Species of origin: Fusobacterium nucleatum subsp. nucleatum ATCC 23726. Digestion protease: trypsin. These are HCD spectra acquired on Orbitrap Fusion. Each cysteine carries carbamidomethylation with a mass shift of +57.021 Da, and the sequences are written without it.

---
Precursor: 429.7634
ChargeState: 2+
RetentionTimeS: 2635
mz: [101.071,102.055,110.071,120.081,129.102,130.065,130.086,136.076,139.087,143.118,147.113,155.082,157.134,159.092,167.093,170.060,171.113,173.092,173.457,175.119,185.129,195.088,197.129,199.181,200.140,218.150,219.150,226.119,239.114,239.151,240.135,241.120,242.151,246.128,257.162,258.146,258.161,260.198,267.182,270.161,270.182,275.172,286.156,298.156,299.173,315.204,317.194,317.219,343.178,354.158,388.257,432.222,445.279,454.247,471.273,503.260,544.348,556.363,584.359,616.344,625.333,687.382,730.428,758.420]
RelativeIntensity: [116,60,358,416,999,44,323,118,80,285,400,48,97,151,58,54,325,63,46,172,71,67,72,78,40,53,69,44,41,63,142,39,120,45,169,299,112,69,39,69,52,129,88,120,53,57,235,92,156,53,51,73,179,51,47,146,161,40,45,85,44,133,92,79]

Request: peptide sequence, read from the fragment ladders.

The precursor's neutral mass is 857.512 Da, given m/z 429.7634 and charge 2+.

Reading the y ions from the C-terminus, with water plus a proton (19.018) as the start:
y1 147.113: +128.095 = K
y2 275.172: +128.059 = Q
y3 388.257: +113.085 = L/I
y4 445.279: +57.022 = G
y5 544.348: +99.069 = V
y6 730.428: +186.080 = W
Between the last y ion and the whole peptide (MH+): 128.09 = K

Starting from a proton (1.007), the b series reads from the N-terminus:
b? 471.273: +470.266 = a gap (residues unknown)
b? 584.359: +113.086 = L/I
From the final b ion to the whole peptide (MH+ minus water): 256.15 = tentatively K + Q, order unknown

The peptide comes out as KWVGIQK, calculated mass 857.512 Da. These steps cannot tell L from I.

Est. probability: 99%
Labelled peaks: 101.071 = imm. Q, 129.102 = y1-H2O+, 130.086 = y1-NH3+, 147.113 = y1+, 159.092 = imm. W, 257.162 = y2-H2O+, 258.146 = y2-NH3+, 270.182 = VGI internal, 275.172 = y2+, 298.156 = b2-NH3+, 299.173 = GIQ internal, 343.178 = WVG internal, 388.257 = y3+, 445.279 = y4+, 454.247 = b4-NH3+, 471.273 = b4+, 544.348 = y5+, 556.363 = a5+, 584.359 = b5+, 730.428 = y6+